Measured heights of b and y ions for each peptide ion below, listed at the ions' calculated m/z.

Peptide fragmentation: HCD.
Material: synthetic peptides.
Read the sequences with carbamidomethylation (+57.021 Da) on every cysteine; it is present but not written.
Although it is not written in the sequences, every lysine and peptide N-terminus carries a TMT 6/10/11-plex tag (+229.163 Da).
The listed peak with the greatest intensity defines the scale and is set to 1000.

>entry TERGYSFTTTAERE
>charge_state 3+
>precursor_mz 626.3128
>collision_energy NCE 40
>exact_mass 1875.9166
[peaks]
1. mass 148.060, h 337, annotation y1
2. mass 304.162, h 772, annotation y2
3. mass 308.684, h 250, annotation b3 2+
4. mass 331.218, h 207, annotation b1
5. mass 337.195, h 185, annotation b4 2+
6. mass 433.204, h 185, annotation y3
7. mass 460.260, h 228, annotation b2
8. mass 462.243, h 359, annotation b6 2+
9. mass 504.241, h 413, annotation y4
10. mass 535.777, h 250, annotation b7 2+
11. mass 586.301, h 457, annotation b8 2+
12. mass 605.289, h 598, annotation y5
13. mass 636.825, h 359, annotation b9 2+
14. mass 687.349, h 663, annotation b10 2+
15. mass 706.337, h 750, annotation y6
16. mass 709.339, h 185, annotation y12 2+
17. mass 722.867, h 522, annotation b11 2+
18. mass 787.388, h 717, annotation b12 2+
19. mass 807.384, h 1000, annotation y7
20. mass 954.453, h 304, annotation y8
21. mass 1041.485, h 217, annotation y9
$$$$

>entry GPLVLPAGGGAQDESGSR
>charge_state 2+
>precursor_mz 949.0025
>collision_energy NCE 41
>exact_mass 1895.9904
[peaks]
1. mass 175.119, h 200, annotation y1
2. mass 262.151, h 40, annotation y2
3. mass 287.192, h 490, annotation b1
4. mass 319.172, h 60, annotation y3
5. mass 384.244, h 170, annotation b2
6. mass 406.204, h 310, annotation y4
7. mass 497.328, h 1000, annotation b3
8. mass 535.247, h 520, annotation y5
9. mass 596.397, h 730, annotation b4
10. mass 650.274, h 50, annotation y6
11. mass 709.481, h 220, annotation b5
12. mass 778.333, h 20, annotation y7
13. mass 849.370, h 20, annotation y8
14. mass 877.571, h 20, annotation b7
15. mass 906.391, h 20, annotation y9
16. mass 963.413, h 30, annotation y10
17. mass 1020.434, h 50, annotation y11
18. mass 1048.635, h 10, annotation b10
19. mass 1091.471, h 40, annotation y12
20. mass 1188.524, h 260, annotation y13
21. mass 1301.608, h 80, annotation y14
22. mass 1400.676, h 30, annotation y15
23. mass 1610.813, h 10, annotation y17
$$$$

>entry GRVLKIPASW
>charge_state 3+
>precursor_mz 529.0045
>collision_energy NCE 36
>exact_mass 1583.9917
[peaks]
1. mass 205.097, h 714, annotation y1
2. mass 222.150, h 204, annotation b2 2+
3. mass 292.129, h 1000, annotation y2
4. mass 363.166, h 61, annotation y3
5. mass 443.293, h 61, annotation b2
6. mass 460.219, h 714, annotation y4
7. mass 506.855, h 449, annotation b5 2+
8. mass 563.397, h 592, annotation b6 2+
9. mass 573.303, h 102, annotation y5
10. mass 611.924, h 224, annotation b7 2+
11. mass 647.442, h 653, annotation b8 2+
12. mass 655.445, h 82, annotation b4
13. mass 690.958, h 408, annotation b9 2+
14. mass 930.561, h 82, annotation y6
15. mass 1043.645, h 102, annotation y7
$$$$

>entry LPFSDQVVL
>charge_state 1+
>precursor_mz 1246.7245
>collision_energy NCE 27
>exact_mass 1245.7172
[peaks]
1. mass 343.254, h 670, annotation b1
2. mass 440.307, h 40, annotation b2
3. mass 458.297, h 20, annotation y4
4. mass 587.375, h 180, annotation b3
5. mass 674.407, h 100, annotation b4
6. mass 789.434, h 930, annotation b5
7. mass 904.477, h 690, annotation y8
8. mass 917.493, h 500, annotation b6
9. mass 1016.561, h 1000, annotation b7
10. mass 1115.630, h 980, annotation b8
$$$$

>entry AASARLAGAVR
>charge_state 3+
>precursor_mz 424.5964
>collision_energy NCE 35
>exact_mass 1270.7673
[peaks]
1. mass 175.119, h 810, annotation y1
2. mass 274.187, h 30, annotation y2
3. mass 301.207, h 80, annotation b1
4. mass 343.711, h 380, annotation b5 2+
5. mass 345.224, h 60, annotation y3
6. mass 371.738, h 20, annotation y7 2+
7. mass 372.244, h 180, annotation b2
8. mass 400.253, h 40, annotation b6 2+
9. mass 402.246, h 490, annotation y4
10. mass 407.256, h 40, annotation y8 2+
11. mass 435.772, h 40, annotation b7 2+
12. mass 450.772, h 40, annotation y9 2+
13. mass 459.276, h 360, annotation b3
14. mass 464.282, h 260, annotation b8 2+
15. mass 473.283, h 650, annotation y5
16. mass 486.291, h 390, annotation y10 2+
17. mass 499.801, h 1000, annotation b9 2+
18. mass 530.314, h 180, annotation b4
19. mass 549.335, h 370, annotation b10 2+
20. mass 586.367, h 430, annotation y6
21. mass 998.594, h 30, annotation b9
$$$$